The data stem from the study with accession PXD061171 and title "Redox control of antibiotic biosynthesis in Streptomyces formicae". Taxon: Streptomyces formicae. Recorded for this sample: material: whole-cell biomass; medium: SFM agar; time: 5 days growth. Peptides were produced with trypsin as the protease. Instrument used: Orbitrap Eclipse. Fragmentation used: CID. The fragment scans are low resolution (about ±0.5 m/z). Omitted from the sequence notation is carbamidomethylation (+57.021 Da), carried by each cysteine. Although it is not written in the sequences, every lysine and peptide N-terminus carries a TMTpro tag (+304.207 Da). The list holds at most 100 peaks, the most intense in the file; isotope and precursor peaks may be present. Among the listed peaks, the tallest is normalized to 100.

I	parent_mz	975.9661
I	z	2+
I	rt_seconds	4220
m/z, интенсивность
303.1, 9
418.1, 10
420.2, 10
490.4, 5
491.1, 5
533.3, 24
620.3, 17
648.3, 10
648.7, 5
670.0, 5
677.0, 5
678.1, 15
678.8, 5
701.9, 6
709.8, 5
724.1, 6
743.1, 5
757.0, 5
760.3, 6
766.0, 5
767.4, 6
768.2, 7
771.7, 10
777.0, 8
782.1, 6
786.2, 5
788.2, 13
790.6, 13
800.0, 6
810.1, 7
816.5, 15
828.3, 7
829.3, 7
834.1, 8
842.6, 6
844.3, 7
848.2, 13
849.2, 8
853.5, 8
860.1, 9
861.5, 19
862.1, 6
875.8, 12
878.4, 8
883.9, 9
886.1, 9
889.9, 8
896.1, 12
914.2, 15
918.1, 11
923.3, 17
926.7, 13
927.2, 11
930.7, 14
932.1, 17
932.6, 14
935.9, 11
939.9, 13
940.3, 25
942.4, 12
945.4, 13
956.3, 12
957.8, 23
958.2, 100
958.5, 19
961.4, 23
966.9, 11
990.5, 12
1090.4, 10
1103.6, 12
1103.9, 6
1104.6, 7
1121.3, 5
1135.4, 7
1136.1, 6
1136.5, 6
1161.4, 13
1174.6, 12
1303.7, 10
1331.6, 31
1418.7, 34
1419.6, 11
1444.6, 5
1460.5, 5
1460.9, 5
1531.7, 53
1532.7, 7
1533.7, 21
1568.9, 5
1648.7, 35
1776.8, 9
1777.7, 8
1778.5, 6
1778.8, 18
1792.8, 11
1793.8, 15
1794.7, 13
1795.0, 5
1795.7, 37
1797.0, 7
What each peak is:
mz,ion
303.1,y3
418.1,y4
533.3,y5
648.3,y6
848.2,y8
961.4,y9
1090.4,y10
1161.4,y11
1331.6,y13
1460.5,y14
1531.7,y15
420.2,b1
620.3,b3
861.5,b6
990.5,b7
1103.6,b8
1174.6,b9
1303.7,b10
1418.7,b11
1533.7,b12
1648.7,b13
1776.8,b15
760.3,y7-NH3
966.9,precursor-H2O++
849.2,y8 isotope
1419.6,b11 isotope
1532.7,y15 isotope
1777.7,b15 isotope
Suggested sequence: DAEGLAELAEDDN(+0.98)GAR 0.99
Modified residues: deamidation on N13
Monoisotopic mass: 1949.9139 Da
Error: +1.9 ppm
Share of listed intensity explained: 36%
Bond coverage: 13 of 15
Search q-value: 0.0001
From protein: Lipoprotein (KY5_4934c, A0A291QEA5)
Species: Streptomyces formicae
Order not shown by the fragments: G4-L5, G14-A15